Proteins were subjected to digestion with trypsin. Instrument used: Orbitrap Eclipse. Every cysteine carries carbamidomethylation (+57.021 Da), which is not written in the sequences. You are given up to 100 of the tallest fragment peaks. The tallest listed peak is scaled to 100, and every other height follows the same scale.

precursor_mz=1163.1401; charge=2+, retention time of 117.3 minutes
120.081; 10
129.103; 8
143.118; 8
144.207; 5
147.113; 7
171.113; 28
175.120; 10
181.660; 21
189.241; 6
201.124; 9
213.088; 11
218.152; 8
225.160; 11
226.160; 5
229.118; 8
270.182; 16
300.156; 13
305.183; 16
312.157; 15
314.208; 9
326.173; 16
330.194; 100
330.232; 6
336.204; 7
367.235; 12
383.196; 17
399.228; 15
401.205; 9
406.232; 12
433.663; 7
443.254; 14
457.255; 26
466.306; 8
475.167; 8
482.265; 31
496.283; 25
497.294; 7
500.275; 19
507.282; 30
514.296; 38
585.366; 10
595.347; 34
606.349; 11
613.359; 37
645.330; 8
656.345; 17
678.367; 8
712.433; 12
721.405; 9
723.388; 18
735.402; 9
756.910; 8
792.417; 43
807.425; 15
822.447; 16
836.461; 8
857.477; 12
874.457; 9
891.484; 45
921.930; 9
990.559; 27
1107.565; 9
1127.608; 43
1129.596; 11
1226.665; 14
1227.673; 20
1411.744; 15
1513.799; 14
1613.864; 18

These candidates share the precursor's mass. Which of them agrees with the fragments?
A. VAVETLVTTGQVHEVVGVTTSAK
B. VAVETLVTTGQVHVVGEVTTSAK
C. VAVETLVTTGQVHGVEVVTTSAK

Option B.

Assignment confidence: 99%
Fragment ions: y9 891.484, y8 792.417, y11 1127.608, b6 613.359, b6-18 595.347, b5-18 482.265, y5 507.282, b2 171.113, y10 990.559, y12 13C 1227.673, b5 500.275, y16 1613.864, b3 270.182, y3 305.183, y14 1411.744, b4 399.228, y16(2+) 807.425, y12 1226.665, VETL internal 443.254, AVE internal 300.156, y4 406.232, b7 712.433, y6 606.349, a6 585.366, TLV internal 314.208, AVET internal 401.205, y7 735.402, y2-17 201.124, y9-17 874.457, y2 218.152, y1-18 129.103, y15(2+) 756.910, a2 143.118, VE internal 229.118, y1 147.113, VHV internal 336.204